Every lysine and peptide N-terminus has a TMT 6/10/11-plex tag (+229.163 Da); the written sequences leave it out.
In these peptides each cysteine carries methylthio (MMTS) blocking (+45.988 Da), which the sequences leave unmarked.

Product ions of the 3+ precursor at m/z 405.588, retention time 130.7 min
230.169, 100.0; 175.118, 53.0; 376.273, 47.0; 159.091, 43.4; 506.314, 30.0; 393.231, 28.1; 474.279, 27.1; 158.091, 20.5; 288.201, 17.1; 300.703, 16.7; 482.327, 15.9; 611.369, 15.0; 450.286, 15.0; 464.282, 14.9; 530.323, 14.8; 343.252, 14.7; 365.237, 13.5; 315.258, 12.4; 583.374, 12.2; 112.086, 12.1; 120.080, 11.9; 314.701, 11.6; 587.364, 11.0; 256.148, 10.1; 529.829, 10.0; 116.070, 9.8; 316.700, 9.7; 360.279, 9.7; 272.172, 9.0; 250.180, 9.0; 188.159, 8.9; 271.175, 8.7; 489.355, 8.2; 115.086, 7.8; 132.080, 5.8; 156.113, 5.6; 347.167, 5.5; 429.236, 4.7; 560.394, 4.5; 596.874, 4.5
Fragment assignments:
112.086  immonium R-NH3
158.091  y1-NH3
159.091  immonium W
175.118  y1
230.169  cleaved tag
250.180  b2++
271.175  y2-NH3
288.201  y2
314.701  b3++
315.258  a1
343.252  b1
464.282  b5++
474.279  y3
482.327  b2-NH3
587.364  y4
611.369  b3-NH3
Sequence: LRELWLR (99%)
Mods: only the fixed ones
Calculated monoisotopic mass: 1213.7498 Da
Intensity explained: 56%
Bond coverage: 6 of 6
Neutral mass: 1213.742 Da
Residues the ladder does not order: none

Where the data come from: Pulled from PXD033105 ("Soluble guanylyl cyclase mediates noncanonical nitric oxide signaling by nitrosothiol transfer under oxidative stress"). The study covers Mus musculus and Rattus norvegicus. Proteins were subjected to digestion with trypsin. The data come from Q Exactive HF.